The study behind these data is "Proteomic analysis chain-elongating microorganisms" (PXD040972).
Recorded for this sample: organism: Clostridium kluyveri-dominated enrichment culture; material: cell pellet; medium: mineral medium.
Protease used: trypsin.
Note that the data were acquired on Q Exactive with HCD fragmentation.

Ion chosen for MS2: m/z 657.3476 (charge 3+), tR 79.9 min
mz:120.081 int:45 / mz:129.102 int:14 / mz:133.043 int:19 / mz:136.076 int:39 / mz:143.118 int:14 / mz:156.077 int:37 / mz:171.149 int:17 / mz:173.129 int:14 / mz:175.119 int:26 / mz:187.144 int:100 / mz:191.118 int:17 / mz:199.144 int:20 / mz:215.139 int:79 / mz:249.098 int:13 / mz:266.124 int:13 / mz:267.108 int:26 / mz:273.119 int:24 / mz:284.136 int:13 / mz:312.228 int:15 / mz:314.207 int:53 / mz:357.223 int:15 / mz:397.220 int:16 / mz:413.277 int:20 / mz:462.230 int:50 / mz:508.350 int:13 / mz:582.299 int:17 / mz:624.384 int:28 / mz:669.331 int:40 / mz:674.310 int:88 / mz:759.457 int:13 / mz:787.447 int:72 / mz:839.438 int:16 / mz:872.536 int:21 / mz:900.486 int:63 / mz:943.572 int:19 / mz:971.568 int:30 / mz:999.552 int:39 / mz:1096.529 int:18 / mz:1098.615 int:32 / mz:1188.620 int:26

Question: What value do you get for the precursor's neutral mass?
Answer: 1969.021 Da. Working: subtract the proton mass 1.00728 from the m/z, then multiply by 3.

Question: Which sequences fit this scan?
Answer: TVRPGLYIAC(cam)GISGQIQH
Match confidence: 99%

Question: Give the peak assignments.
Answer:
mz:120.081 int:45 unassigned / mz:129.102 int:14 unassigned / mz:133.043 int:19 C(cam) immonium / mz:136.076 int:39 Y immonium / mz:143.118 int:14 unassigned / mz:156.077 int:37 y1 / mz:171.149 int:17 unassigned / mz:173.129 int:14 a2 / mz:175.119 int:26 unassigned / mz:187.144 int:100 unassigned / mz:191.118 int:17 unassigned / mz:199.144 int:20 unassigned / mz:215.139 int:79 unassigned / mz:249.098 int:13 unassigned / mz:266.124 int:13 y2-H2O / mz:267.108 int:26 y2-NH3 / mz:273.119 int:24 internal SGQ / mz:284.136 int:13 y2 / mz:312.228 int:15 unassigned / mz:314.207 int:53 unassigned / mz:357.223 int:15 b3 / mz:397.220 int:16 y3 / mz:413.277 int:20 unassigned / mz:462.230 int:50 unassigned / mz:508.350 int:13 unassigned / mz:582.299 int:17 y5 / mz:624.384 int:28 b6 / mz:669.331 int:40 y6 / mz:674.310 int:88 unassigned / mz:759.457 int:13 a7 / mz:787.447 int:72 b7 / mz:839.438 int:16 y8 / mz:872.536 int:21 unassigned / mz:900.486 int:63 unassigned / mz:943.572 int:19 a9 / mz:971.568 int:30 b9 / mz:999.552 int:39 unassigned / mz:1096.529 int:18 unassigned / mz:1098.615 int:32 unassigned / mz:1188.620 int:26 b11

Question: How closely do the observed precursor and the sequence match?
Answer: The error is +0.3 ppm, given a calculated m/z of 657.3474.

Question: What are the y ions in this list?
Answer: y1, y2, y3, y5, y6 and y8.